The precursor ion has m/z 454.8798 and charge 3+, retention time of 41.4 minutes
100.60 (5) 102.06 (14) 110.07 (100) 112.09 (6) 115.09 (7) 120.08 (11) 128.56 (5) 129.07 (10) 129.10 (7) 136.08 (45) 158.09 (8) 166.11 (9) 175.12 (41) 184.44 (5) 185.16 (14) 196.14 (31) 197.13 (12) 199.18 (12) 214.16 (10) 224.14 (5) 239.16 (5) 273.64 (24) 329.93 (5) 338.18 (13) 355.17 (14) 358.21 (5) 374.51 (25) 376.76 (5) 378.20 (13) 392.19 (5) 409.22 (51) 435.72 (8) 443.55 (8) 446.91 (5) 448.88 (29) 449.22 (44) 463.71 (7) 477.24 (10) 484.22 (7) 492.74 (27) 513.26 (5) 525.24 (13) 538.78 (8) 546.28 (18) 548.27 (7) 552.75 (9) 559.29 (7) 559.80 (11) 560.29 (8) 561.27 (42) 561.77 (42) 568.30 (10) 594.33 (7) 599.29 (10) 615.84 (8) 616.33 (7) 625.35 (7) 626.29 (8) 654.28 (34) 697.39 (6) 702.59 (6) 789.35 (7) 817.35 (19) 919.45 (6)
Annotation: 175.12 y1; 338.18 y2; 409.22 y3; 546.28 y4; 273.64 y4++; 355.17 y5++; 484.22 y7++; 626.29 y9++; 525.24 b4; 654.28 b5; 817.35 b6; 158.09 y1-NH3; 392.19 y3-NH3; 789.35 a6; 102.06 imm(E); 110.07 imm(H); 112.09 imm(R-NH3); 136.08 imm(Y)
Putative peptide: [-17.0265]-QRQEEYHAYR
Probability correct: 99%
Theoretical neutral mass: 1361.6113 Da
Precursor error: +4.6 ppm
Bond coverage: 8 of 9

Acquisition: Organisms in this study: Leishmania tarentolae and Trypanosoma cruzi cruzi. Digest: trypsin. Instrument of acquisition: Q Exactive.